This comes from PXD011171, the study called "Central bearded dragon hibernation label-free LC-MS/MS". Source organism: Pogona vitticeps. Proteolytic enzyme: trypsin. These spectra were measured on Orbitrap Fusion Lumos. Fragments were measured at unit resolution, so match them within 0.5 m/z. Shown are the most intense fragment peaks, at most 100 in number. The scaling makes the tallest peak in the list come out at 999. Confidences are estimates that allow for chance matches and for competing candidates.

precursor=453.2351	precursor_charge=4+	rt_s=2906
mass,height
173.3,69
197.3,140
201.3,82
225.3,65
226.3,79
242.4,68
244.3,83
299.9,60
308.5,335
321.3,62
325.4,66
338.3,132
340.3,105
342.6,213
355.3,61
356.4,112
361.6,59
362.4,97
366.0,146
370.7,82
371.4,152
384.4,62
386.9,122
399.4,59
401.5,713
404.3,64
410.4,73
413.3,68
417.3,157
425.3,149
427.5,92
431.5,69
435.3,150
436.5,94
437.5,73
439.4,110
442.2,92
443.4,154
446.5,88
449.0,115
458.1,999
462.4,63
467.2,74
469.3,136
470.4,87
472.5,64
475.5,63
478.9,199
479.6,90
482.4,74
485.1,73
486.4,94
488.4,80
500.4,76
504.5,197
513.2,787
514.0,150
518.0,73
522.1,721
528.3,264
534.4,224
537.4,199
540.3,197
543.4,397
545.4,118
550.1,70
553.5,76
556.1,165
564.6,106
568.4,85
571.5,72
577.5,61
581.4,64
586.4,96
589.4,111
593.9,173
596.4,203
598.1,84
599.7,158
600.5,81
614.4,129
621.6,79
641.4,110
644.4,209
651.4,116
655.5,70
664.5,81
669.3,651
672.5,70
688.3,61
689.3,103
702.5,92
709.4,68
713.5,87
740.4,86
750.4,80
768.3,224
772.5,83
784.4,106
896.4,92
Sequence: SLHSDEVQIADQVRGR, probability 0.99
Mods: none
Formula: C74H124N26O27
Calculated mass: 1808.9129 Da
Precursor error: -0.9 ppm
Bond coverage: 8 of 15
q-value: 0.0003
Organism: Pogona vitticeps
Precursor neutral mass: 1808.911 Da
Fragment assignments:
y5++: 308.5
y7++: 401.5
y8++: 458.1
y9++: 522.1
y10++: 571.5
b2+: 201.3
b4+: 425.3
b5+: 540.3
b6+: 669.3
b7+: 768.3
b8+: 896.4
y4-H2O+: 469.3
y7-NH3+: 784.4
b7-H2O+: 750.4